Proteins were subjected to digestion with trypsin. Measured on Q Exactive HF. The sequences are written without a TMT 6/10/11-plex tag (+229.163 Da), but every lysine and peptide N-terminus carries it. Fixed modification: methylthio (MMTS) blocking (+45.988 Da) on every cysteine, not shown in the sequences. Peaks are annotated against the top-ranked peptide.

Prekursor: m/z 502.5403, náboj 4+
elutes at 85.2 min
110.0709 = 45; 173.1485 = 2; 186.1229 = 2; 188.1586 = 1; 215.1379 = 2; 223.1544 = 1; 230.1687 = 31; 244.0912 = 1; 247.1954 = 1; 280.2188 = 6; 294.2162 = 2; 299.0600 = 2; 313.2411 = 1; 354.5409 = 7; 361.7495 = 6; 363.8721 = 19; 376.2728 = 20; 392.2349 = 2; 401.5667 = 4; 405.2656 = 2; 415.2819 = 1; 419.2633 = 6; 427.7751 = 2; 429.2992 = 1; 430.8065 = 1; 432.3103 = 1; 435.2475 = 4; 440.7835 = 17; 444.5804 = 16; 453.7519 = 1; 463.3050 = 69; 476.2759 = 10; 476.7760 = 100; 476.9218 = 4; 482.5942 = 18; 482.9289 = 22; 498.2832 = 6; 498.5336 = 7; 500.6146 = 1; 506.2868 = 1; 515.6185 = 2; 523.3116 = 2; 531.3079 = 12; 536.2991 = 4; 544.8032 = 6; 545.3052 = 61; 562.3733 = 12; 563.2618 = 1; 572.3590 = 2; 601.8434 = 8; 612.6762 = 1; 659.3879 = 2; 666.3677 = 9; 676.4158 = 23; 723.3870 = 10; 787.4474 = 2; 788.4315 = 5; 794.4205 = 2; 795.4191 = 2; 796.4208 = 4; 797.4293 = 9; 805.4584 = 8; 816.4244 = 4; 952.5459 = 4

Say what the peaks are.
376.2728 -> y1, 463.3050 -> y2, 562.3733 -> y3, 676.4158 -> y4, 805.4584 -> y5, 294.2162 -> b1²⁺, 419.2633 -> b3²⁺, 952.5459 -> b4, 476.7760 -> b4²⁺, 545.3052 -> b5²⁺, 363.8721 -> b5³⁺, 601.8434 -> b6²⁺, 401.5667 -> b6³⁺, 666.3677 -> b7²⁺, 444.5804 -> b7³⁺, 723.3870 -> b8²⁺, 482.5942 -> b8³⁺, 515.6185 -> b9³⁺, 659.3879 -> y4-NH3, 787.4474 -> y5-H2O, 788.4315 -> y5-NH3, 536.2991 -> b5-H2O²⁺, 498.2832 -> precursor-NH3⁴⁺, 244.0912 -> int EN, 110.0709 -> immonium H, 230.1687 -> cleaved tag, 482.9289 -> b8³⁺+i, 498.5336 -> precursor-NH3⁴⁺+i

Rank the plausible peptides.
KYSDHLENVSK 99%

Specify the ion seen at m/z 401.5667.
m/z 401.5667 is assigned as b6³⁺, that is, the first 6 residues (KYSDHL), charge 3+.

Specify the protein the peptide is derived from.
Tripartite motif-containing 55 (Trim55, G3X8Y1, Mus musculus), residues 250 to 260 (not unique: other genes encoding it, 1).